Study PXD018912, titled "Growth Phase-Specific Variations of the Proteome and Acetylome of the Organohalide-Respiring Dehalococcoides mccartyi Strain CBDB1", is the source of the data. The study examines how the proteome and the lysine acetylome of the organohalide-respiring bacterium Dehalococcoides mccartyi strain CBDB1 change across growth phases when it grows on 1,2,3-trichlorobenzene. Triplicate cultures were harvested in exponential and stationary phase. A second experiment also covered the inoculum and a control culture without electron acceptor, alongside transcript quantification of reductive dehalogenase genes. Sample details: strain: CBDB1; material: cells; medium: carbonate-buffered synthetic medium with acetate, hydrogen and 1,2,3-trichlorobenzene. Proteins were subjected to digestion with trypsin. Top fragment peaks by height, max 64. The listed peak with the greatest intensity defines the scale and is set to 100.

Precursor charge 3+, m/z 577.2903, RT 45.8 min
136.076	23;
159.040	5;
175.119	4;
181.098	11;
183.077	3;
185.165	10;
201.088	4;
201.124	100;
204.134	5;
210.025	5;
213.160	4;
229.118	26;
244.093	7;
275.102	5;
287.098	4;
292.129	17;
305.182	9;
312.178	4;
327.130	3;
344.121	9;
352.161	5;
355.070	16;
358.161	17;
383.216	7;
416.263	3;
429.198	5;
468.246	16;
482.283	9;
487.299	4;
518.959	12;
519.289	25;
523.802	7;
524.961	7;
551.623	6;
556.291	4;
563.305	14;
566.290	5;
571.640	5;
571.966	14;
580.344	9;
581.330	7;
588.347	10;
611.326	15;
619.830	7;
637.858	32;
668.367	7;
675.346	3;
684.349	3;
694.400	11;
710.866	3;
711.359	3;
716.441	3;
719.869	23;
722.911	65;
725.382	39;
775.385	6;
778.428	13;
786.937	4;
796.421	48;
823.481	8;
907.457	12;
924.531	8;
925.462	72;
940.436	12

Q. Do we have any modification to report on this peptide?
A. Negative.

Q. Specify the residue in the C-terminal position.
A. Arginine, written R.

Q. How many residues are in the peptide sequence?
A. It contains 15 residues.

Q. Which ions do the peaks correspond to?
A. 136.076 immonium Y, 719.869 y13^2, 292.129 b2, 611.326 y5, 482.283 y4, 823.481 y7, 924.531 y8, 383.216 y3, 619.830 y11^2, 775.385 y14-NH3^2, 275.102 b2-NH3, 175.119 y1, 312.178 y2, 711.359 y13-NH3^2, 710.866 y13-H2O^2, 684.349 y12^2, 675.346 y12-H2O^2

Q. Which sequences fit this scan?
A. {"YQAEEGQTVLEVAHR": "very high, 99%"}

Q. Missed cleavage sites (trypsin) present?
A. No missed sites.

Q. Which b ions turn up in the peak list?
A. b2.